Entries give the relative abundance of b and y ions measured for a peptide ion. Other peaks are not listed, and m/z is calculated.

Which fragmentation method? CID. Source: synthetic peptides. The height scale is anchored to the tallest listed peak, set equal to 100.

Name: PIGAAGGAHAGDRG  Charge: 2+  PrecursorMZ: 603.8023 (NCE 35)
pic 211.1441 intensité 3.7 <b2>, pic 232.1404 intensité 6.3 <y2>
pic 268.1656 intensité 11.1 <b3>, pic 339.2027 intensité 11.1 <b4>
pic 342.1646 intensité 1.8 <y7(2+)>, pic 347.1674 intensité 2.2 <y3>
pic 370.6754 intensité 1.6 <y8(2+)>, pic 399.1861 intensité 3.9 <y9(2+)>
pic 402.2116 intensité 0.2 <b10(2+)>, pic 404.1888 intensité 16.6 <y4>
pic 410.2398 intensité 13.4 <b5>, pic 430.7223 intensité 0.8 <b11(2+)>
pic 434.7047 intensité 10.1 <y10(2+)>, pic 467.2613 intensité 5.0 <b6>
pic 470.2232 intensité 5.4 <y11(2+)>, pic 475.2259 intensité 13.4 <y5>
pic 488.2358 intensité 1.5 <b12(2+)>, pic 498.7339 intensité 100.0 <y12(2+)>
pic 524.2827 intensité 5.8 <b7>, pic 555.2759 intensité 41.5 <y13(2+)>
pic 566.2863 intensité 55.7 <b13(2+)>, pic 595.3198 intensité 31.8 <b8>
pic 612.2849 intensité 17.7 <y6>, pic 683.3220 intensité 6.0 <y7>
pic 732.3787 intensité 12.5 <b9>, pic 740.3434 intensité 14.9 <y8>
pic 797.3649 intensité 56.3 <y9>, pic 803.4158 intensité 12.6 <b10>
pic 860.4373 intensité 0.8 <b11>, pic 868.4020 intensité 34.7 <y10>
pic 939.4391 intensité 8.6 <y11>, pic 975.4643 intensité 10.9 <b12>
pic 996.4606 intensité 48.4 <y12>, pic 1109.5447 intensité 1.9 <y13>
pic 1131.5654 intensité 0.2 <b13>

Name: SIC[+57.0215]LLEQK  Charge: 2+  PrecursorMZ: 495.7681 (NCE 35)
pic 147.1128 intensité 2.5 <y1>, pic 201.1234 intensité 21.0 <b2>
pic 259.1526 intensité 5.0 <y4(2+)>, pic 275.1714 intensité 8.5 <y2>
pic 361.1540 intensité 12.6 <b3>, pic 395.7100 intensité 35.3 <y6(2+)>
pic 404.2140 intensité 24.7 <y3>, pic 452.2520 intensité 6.1 <y7(2+)>
pic 474.2381 intensité 11.2 <b4>, pic 517.2980 intensité 13.9 <y4>
pic 587.3221 intensité 12.0 <b5>, pic 630.3821 intensité 19.3 <y5>
pic 716.3647 intensité 7.1 <b6>, pic 790.4128 intensité 100.0 <y6>
pic 844.4233 intensité 6.5 <b7>

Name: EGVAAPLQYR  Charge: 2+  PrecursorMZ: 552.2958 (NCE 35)
pic 175.1190 intensité 2.5 <y1>, pic 187.0713 intensité 5.5 <b2>
pic 286.1397 intensité 4.8 <b3>, pic 338.6925 intensité 13.4 <y5(2+)>
pic 357.1768 intensité 5.8 <b4>, pic 374.2110 intensité 6.3 <y6(2+)>
pic 409.7296 intensité 20.4 <y7(2+)>, pic 428.2140 intensité 14.6 <b5>
pic 459.2638 intensité 52.5 <y8(2+)>, pic 466.2408 intensité 6.6 <y3>
pic 487.7745 intensité 23.5 <y9(2+)>, pic 525.2667 intensité 13.0 <b6>
pic 579.3250 intensité 5.9 <y4>, pic 638.3508 intensité 4.6 <b7>
pic 676.3777 intensité 100.0 <y5>, pic 747.4148 intensité 20.6 <y6>
pic 766.4094 intensité 2.5 <b8>, pic 818.4519 intensité 30.9 <y7>
pic 917.5203 intensité 2.9 <y8>, pic 929.4727 intensité 1.1 <b9>
pic 974.5418 intensité 2.3 <y9>

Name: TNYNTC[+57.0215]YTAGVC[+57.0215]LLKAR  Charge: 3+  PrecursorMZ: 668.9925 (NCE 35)
pic 216.0979 intensité 7.0 <b2>, pic 244.1712 intensité 0.7 <y4(2+)>
pic 246.1561 intensité 0.4 <y2>, pic 374.2510 intensité 1.1 <y3>
pic 379.1612 intensité 5.4 <b3>, pic 380.7285 intensité 1.5 <y6(2+)>
pic 430.2628 intensité 0.5 <y7(2+)>, pic 458.7735 intensité 1.5 <y8(2+)>
pic 487.3351 intensité 1.1 <y4>, pic 493.2041 intensité 2.4 <b4>
pic 494.2920 intensité 3.1 <y9(2+)>, pic 544.8159 intensité 4.4 <y10(2+)>
pic 594.2518 intensité 2.9 <b5>, pic 600.4191 intensité 1.8 <y5>
pic 626.3475 intensité 9.6 <y11(2+)>, pic 706.3629 intensité 16.5 <y12(2+)>
pic 754.2825 intensité 1.3 <b6>, pic 756.8867 intensité 29.5 <y13(2+)>
pic 760.4498 intensité 2.2 <y6>, pic 813.9081 intensité 51.4 <y14(2+)>
pic 859.5182 intensité 1.2 <y7>, pic 880.4108 intensité 1.0 <b15(2+)>
pic 895.4398 intensité 100.0 <y15(2+)>, pic 915.9293 intensité 1.2 <b16(2+)>
pic 916.5397 intensité 2.1 <y8>, pic 917.3458 intensité 1.0 <b7>
pic 952.4613 intensité 2.8 <y16(2+)>, pic 987.5768 intensité 0.5 <y9>
pic 1018.3935 intensité 0.4 <b8>, pic 1088.6245 intensité 0.3 <y10>
pic 1089.4305 intensité 0.8 <b9>, pic 1146.4520 intensité 0.4 <b10>
pic 1245.5205 intensité 0.1 <b11>, pic 1251.6877 intensité 0.1 <y11>
pic 1518.6351 intensité 0.1 <b13>

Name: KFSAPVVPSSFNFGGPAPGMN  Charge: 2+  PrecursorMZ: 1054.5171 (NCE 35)
pic 321.1227 intensité 0.4 <y3>, pic 363.2027 intensité 0.7 <b3>
pic 418.1755 intensité 26.4 <y4>, pic 434.2398 intensité 6.1 <b4>
pic 489.2126 intensité 0.9 <y5>, pic 531.2925 intensité 0.6 <b5>
pic 574.3110 intensité 0.9 <b11(2+)>, pic 586.2654 intensité 4.7 <y6>
pic 630.3610 intensité 12.3 <b6>, pic 631.3324 intensité 2.6 <b12(2+)>
pic 643.2868 intensité 4.5 <y7>, pic 700.3083 intensité 6.4 <y8>
pic 729.4294 intensité 100.0 <b7>, pic 733.3774 intensité 1.2 <b14(2+)>
pic 761.8881 intensité 0.8 <b15(2+)>, pic 810.4145 intensité 1.0 <b16(2+)>
pic 826.4822 intensité 3.7 <b8>, pic 845.9330 intensité 3.2 <b17(2+)>
pic 847.3767 intensité 6.8 <y9>, pic 894.4594 intensité 1.8 <b18(2+)>
pic 913.5142 intensité 5.8 <b9>, pic 922.9702 intensité 4.9 <b19(2+)>
pic 961.4196 intensité 8.1 <y10>, pic 988.4904 intensité 23.5 <b20(2+)>
pic 1000.5462 intensité 6.3 <b10>

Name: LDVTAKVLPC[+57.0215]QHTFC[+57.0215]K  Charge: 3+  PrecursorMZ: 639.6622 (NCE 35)
pic 229.1183 intensité 9.1 <b2>, pic 278.1334 intensité 0.4 <y4(2+)>
pic 307.1435 intensité 5.4 <y2>, pic 314.6869 intensité 0.6 <b6(2+)>
pic 328.1867 intensité 7.4 <b3>, pic 346.6629 intensité 3.8 <y5(2+)>
pic 364.2211 intensité 0.8 <b7(2+)>, pic 410.6922 intensité 1.0 <y6(2+)>
pic 420.7631 intensité 1.9 <b8(2+)>, pic 429.2344 intensité 5.0 <b4>
pic 454.2119 intensité 7.6 <y3>, pic 469.2895 intensité 1.9 <b9(2+)>
pic 490.7075 intensité 2.8 <y7(2+)>, pic 500.2715 intensité 9.4 <b5>
pic 539.2339 intensité 86.5 <y8(2+)>, pic 549.3048 intensité 2.1 <b10(2+)>
pic 555.2595 intensité 16.8 <y4>, pic 595.7759 intensité 27.6 <y9(2+)>
pic 613.3341 intensité 8.8 <b11(2+)>, pic 628.3665 intensité 11.2 <b6>
pic 645.3101 intensité 4.4 <y10(2+)>, pic 681.8635 intensité 7.4 <b12(2+)>
pic 692.3185 intensité 17.6 <y5>, pic 709.3576 intensité 41.7 <y11(2+)>
pic 727.4349 intensité 19.1 <b7>, pic 732.3874 intensité 15.7 <b13(2+)>
pic 744.8762 intensité 27.1 <y12(2+)>, pic 795.4000 intensité 100.0 <y13(2+)>
pic 805.9216 intensité 4.4 <b14(2+)>, pic 820.3770 intensité 12.6 <y6>
pic 840.5189 intensité 31.8 <b8>, pic 844.9342 intensité 90.0 <y14(2+)>
pic 885.9370 intensité 19.4 <b15(2+)>, pic 902.4476 intensité 51.7 <y15(2+)>
pic 937.5717 intensité 1.0 <b9>, pic 980.4077 intensité 7.0 <y7>
pic 1077.4604 intensité 31.4 <y8>, pic 1097.6023 intensité 1.5 <b10>
pic 1190.5446 intensité 5.8 <y9>, pic 1225.6609 intensité 3.6 <b11>
pic 1289.6129 intensité 2.4 <y10>, pic 1362.7198 intensité 0.1 <b12>
pic 1417.7079 intensité 0.4 <y11>

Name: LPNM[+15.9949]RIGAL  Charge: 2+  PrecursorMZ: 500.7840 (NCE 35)
pic 203.1390 intensité 2.1 <y2>, pic 211.1441 intensité 3.4 <b2>
pic 260.1605 intensité 3.4 <y3>, pic 265.1765 intensité 0.2 <y5(2+)>
pic 314.6654 intensité 1.6 <b5(2+)>, pic 325.1870 intensité 0.9 <b3>
pic 338.6942 intensité 0.5 <y6(2+)>, pic 371.2074 intensité 2.0 <b6(2+)>
pic 373.2445 intensité 2.6 <y4>, pic 395.7156 intensité 5.5 <y7(2+)>
pic 399.7182 intensité 5.2 <b7(2+)>, pic 435.2367 intensité 23.7 <b8(2+)>
pic 444.2420 intensité 100.0 <y8(2+)>, pic 472.2224 intensité 9.8 <b4>
pic 529.3456 intensité 3.4 <y5>, pic 628.3235 intensité 3.4 <b5>
pic 676.3810 intensité 2.5 <y6>, pic 741.4076 intensité 6.6 <b6>
pic 790.4240 intensité 12.8 <y7>, pic 798.4291 intensité 2.2 <b7>
pic 869.4662 intensité 5.5 <b8>, pic 887.4767 intensité 4.4 <y8>